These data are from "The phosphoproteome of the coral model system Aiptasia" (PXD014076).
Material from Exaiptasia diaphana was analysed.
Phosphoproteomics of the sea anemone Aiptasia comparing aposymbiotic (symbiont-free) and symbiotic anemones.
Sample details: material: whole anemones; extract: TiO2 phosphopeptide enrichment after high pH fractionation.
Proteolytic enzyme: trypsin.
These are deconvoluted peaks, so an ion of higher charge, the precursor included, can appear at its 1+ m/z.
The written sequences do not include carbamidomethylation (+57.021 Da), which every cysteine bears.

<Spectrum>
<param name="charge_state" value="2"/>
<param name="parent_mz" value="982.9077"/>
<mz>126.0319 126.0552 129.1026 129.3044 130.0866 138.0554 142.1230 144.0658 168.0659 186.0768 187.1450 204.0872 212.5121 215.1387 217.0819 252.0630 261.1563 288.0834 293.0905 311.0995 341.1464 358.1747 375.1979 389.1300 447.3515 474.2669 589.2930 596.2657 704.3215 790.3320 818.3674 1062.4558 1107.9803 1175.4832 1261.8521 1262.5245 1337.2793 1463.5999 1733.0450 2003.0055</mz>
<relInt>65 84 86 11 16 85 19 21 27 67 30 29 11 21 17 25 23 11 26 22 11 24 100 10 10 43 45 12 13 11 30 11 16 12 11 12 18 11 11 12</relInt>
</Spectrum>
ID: ITDGDSNSNNENDDVNNK
Conf.: 0.99
Next best: n/a
PTMs: none; Calculated monoisotopic mass: 1963.7991 Da; Matched intensity: 45%; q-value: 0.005; Organism: Exaiptasia diaphana; Measured neutral mass: 1963.801 Da; Termini: one end was not made by the enzyme
Fragment annotation:
* 129.1026 = y1-H2O
* 130.0866 = y1-NH3
* 187.1450 = a2
* 215.1387 = b2
* 261.1563 = y2
* 288.0834 = int(DGD)
* 358.1747 = y3-NH3
* 375.1979 = y3
* 389.1300 = int(TDGD)
* 474.2669 = y4
* 589.2930 = y5
* 704.3215 = y6
* 790.3320 = b8
* 818.3674 = y7
* 1175.4832 = y10
* 1262.5245 = y11
* 1463.5999 = y13